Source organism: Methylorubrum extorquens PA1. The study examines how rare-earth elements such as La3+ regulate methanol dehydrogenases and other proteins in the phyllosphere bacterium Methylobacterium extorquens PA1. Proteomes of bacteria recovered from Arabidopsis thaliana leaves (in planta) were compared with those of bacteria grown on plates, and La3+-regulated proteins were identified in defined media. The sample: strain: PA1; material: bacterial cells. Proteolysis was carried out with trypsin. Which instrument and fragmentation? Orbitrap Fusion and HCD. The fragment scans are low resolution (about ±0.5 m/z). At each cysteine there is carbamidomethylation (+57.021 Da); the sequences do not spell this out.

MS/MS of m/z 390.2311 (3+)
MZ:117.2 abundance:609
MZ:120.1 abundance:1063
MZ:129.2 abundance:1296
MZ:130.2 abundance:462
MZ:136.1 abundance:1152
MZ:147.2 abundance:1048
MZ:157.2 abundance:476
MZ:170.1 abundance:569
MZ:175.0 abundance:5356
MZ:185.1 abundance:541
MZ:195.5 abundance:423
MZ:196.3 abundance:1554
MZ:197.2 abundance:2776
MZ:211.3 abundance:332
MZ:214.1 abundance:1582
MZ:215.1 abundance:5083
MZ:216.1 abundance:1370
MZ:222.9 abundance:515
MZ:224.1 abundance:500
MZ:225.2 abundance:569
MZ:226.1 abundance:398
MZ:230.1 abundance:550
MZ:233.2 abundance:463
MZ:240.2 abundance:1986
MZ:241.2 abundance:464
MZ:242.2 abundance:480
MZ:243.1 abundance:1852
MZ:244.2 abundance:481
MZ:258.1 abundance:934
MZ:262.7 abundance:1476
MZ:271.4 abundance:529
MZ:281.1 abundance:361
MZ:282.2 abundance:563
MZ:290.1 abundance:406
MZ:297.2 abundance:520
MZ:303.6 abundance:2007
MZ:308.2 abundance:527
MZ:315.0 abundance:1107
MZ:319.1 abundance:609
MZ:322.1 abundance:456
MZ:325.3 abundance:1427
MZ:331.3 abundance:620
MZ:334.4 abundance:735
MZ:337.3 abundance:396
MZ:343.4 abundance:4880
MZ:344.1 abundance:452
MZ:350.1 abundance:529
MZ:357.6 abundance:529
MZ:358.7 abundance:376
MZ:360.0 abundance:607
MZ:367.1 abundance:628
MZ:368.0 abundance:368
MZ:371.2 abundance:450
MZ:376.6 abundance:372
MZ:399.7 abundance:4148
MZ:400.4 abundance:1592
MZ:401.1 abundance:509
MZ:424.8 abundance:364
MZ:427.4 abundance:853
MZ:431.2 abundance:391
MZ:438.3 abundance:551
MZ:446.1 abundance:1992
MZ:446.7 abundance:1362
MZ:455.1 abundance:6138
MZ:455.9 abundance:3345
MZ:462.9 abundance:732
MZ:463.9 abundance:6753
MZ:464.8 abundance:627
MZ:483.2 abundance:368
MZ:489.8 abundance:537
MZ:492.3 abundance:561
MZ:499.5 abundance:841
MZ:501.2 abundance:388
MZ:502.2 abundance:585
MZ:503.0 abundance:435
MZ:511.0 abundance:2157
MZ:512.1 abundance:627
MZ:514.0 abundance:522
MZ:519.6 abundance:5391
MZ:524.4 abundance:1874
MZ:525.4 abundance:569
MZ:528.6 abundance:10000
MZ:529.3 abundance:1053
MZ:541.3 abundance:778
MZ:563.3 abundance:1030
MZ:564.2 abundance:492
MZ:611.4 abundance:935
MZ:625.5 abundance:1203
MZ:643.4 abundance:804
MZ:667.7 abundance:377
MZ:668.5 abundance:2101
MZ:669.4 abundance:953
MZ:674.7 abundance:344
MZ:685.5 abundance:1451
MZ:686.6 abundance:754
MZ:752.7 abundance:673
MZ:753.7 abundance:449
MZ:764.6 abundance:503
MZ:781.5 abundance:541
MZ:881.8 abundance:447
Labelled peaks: y1 = 175.0, a2 = 215.1, b2 = 243.1, y5^2 or b6^2 = 315.0, y2 = 331.3, y6^2 = 343.4, b3 = 371.2, y7^2 = 399.7, y3-NH3 = 427.4, y8^2 = 463.9, y4-NH3 = 524.4, y4-NH3 M+1 = 525.4, y9^2 = 528.6, y6 = 685.5, y6 M+1 = 686.6
Call: IEQIGSPIRR, probability 99%
Formula: C50H89N17O15 | Calculated mass: 1167.6724 Da | Precursor mass error: -0.8 ppm | Cleavages seen: 6 of 9 | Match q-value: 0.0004 | Protein match: Large ribosomal subunit protein uL30 (rpmD, A9W4S2) | Residues: 8-17 | Precursor neutral mass: 1167.671 Da